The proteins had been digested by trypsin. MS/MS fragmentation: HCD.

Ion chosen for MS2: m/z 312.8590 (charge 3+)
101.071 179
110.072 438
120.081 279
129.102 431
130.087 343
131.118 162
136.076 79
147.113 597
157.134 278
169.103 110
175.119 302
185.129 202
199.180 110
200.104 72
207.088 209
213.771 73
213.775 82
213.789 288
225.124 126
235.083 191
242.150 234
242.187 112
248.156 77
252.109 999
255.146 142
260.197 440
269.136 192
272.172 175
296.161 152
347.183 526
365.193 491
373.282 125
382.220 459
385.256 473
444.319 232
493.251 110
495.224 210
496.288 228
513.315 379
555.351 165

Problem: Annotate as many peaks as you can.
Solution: 147.113 (y1 +K); 260.197 (y2 +L); 373.282 (y3 +L); 444.319 (y4 +A); 252.109 (b2 +HN); 365.193 (b3 +I); 493.251 (b4 +Q); 129.102 (y1-18); 130.087 (y1-17); 242.187 (y2-18); 555.351 (y5-17); 235.083 (b2-17); 347.183 (b3-18); 157.134 (int. AL-28); 185.129 (int. AL); 200.104 (int. QA); 242.150 (int. IQ); 101.071 (imm(Q)); 110.072 (imm(H))

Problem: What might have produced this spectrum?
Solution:
1. HNIQALLK: 99%

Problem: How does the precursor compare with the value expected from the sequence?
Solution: The calculated value is m/z 312.8590, and the resulting error is -0.1 ppm.

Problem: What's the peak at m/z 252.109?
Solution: The peak at m/z 252.109 comes from b2, that is, the first 2 residues (HN), charge 1+.

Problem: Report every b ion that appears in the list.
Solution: b2, b3 and b4.

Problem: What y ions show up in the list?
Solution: y1, y2, y3 and y4.